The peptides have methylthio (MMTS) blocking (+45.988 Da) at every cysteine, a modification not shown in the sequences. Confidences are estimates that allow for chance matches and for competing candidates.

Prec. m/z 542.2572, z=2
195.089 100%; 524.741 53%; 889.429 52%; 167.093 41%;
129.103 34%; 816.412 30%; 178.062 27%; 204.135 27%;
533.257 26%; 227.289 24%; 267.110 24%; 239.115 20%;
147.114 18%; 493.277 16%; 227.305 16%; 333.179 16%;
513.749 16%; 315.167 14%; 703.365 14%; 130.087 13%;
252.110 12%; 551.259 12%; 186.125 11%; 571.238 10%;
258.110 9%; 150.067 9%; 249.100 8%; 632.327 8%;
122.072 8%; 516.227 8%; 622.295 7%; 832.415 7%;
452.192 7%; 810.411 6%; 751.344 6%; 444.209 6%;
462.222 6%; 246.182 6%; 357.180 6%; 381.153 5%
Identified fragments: 147.114 (y1 +K) | 204.135 (y2 +G) | 333.179 (y3 +E) | 462.222 (y4 +E) | 533.257 (y5 +A) | 632.327 (y6 +V) | 703.365 (y7 +A) | 832.415 (y8 +E) | 889.429 (y9 +G) | 513.749 (y10++ +H) | 195.089 (b2 +GH) | 252.110 (b3 +G) | 381.153 (b4 +E) | 452.192 (b5 +A) | 551.259 (b6 +V) | 622.295 (b7 +A) | 751.344 (b8 +E) | 129.103 (y1-H2O) | 130.087 (y1-NH3) | 186.125 (y2-H2O) | 315.167 (y3-H2O) | 444.209 (y4-H2O) | 516.227 (y5-NH3) | 167.093 (a2) | 258.110 (internal GEA) | 357.180 (internal GEAV)
Possible peptides: {"GHGEAVAEEGK": 0.99}
Modifications: none
Molecular formula: C44H70N14O18
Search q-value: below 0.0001
Observed mass: 1082.500 Da
Order taken from the database: none

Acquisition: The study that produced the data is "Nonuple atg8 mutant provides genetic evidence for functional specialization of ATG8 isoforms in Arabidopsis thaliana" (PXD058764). Taxonomy: Arabidopsis thaliana. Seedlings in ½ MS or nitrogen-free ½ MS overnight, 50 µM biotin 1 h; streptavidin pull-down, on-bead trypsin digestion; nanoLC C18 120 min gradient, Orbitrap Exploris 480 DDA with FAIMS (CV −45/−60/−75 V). Sample details: strain: Col-0; material: seedlings, 7-day-old; extract: streptavidin pull-down of biotinylated proteins, on-bead trypsin digest. Digestion enzyme: trypsin. Fragmentation: HCD; instrument: Orbitrap Exploris 480.